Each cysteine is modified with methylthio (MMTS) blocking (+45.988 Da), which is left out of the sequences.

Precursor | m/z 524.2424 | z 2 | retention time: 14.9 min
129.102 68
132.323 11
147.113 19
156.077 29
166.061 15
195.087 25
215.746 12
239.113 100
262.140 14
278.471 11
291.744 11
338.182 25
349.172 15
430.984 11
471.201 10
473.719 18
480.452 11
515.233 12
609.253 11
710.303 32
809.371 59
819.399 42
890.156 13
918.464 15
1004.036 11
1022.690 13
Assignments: 147.11 is y1; 262.14 is y2; 349.17 is y3; 609.25 is y5; 710.30 is y6; 809.37 is y7; 473.72 is y8^2; 239.11 is b2; 338.18 is b3; 129.10 is y1-H2O; 515.23 is p-H2O^2
Ranking:
#1 THVTMESDK [0.99]
Modifications: none
Molecular formula: C42H70N12O17S
Mass error: -0.0 ppm
Intensity explained: 61%
Bond coverage: 7 of 8
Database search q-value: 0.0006
From protein: Clathrin heavy chain (AXG93_2402s1260, A0A176VTJ1)
Protein positions: 29-37
Organism: Marchantia polymorpha
Termini: one end was not made by the enzyme

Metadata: The sample was prepared from Marchantia polymorpha. enzyme=trypsin. Spectra were recorded on Orbitrap Exploris 480 using HCD fragmentation.